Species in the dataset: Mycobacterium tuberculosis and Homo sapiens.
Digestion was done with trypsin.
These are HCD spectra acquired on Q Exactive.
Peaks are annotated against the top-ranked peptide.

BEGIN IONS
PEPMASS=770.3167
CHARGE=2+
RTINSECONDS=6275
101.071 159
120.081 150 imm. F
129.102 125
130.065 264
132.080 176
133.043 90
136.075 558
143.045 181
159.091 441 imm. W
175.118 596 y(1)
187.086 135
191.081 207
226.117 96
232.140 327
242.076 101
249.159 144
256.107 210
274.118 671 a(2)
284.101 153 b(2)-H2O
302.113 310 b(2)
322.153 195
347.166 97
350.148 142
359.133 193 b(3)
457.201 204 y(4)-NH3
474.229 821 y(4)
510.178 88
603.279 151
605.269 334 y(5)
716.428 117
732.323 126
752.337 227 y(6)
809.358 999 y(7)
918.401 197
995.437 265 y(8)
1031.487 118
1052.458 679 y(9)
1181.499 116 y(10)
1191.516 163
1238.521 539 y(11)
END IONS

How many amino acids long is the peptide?
13 residues.

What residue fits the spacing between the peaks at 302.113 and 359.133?
The peaks are 57.020 apart, matching glycine (G) with residue mass 57.021.

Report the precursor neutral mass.
The value is 1538.619 Da, the product of (m/z − 1.00728) and 2.

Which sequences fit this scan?
#1 N(deam)WGEGWGFMPSDR [very high]

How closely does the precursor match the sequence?
The mass error is -3.9 ppm, as the calculated m/z is 770.3197.